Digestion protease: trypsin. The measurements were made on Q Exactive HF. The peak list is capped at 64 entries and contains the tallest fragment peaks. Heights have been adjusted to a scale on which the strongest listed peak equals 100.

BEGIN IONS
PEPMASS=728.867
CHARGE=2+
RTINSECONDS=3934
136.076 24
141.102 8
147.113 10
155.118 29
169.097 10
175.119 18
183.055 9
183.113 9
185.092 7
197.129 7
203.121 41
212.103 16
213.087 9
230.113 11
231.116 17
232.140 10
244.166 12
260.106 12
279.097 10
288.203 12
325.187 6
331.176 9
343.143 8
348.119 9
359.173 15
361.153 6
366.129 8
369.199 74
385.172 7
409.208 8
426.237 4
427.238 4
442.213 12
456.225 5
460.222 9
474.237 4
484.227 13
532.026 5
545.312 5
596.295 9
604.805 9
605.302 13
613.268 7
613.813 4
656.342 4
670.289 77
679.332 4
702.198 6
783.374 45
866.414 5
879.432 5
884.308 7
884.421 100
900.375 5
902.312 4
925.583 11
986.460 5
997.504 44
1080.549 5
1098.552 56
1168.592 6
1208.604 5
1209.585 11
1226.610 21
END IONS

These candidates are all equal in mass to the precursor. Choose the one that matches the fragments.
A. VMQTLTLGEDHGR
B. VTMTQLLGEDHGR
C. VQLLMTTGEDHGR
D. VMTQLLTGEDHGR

Choice A (VMQTLTLGEDHGR). Count of matched b and y ions: 16 for A, 8 for B, 7 for C and 13 for D.

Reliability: almost certain, 99%
Peak labels:
mz,ion
884.421,y8
670.289,y6
369.199,y3
1098.552,y10
783.374,y7
997.504,y9
203.121,a2
1226.610,y11
175.119,y1
231.116,b2
212.103,internal QT-H2O
359.173,b3
605.302,y11-NH3++
484.227,y4
260.106,internal MQ
442.213,b4-H2O
230.113,internal QT
1209.585,y11-NH3
232.140,y2
331.176,a3
460.222,b4
604.805,y11-H2O++
343.143,internal MQT-H2O
613.268,y5
361.153,internal MQT
1080.549,y10-H2O
1208.604,y11-H2O
866.414,y8-H2O
679.332,y12++
474.237,internal MQTL
656.342,b6-H2O
613.813,y11++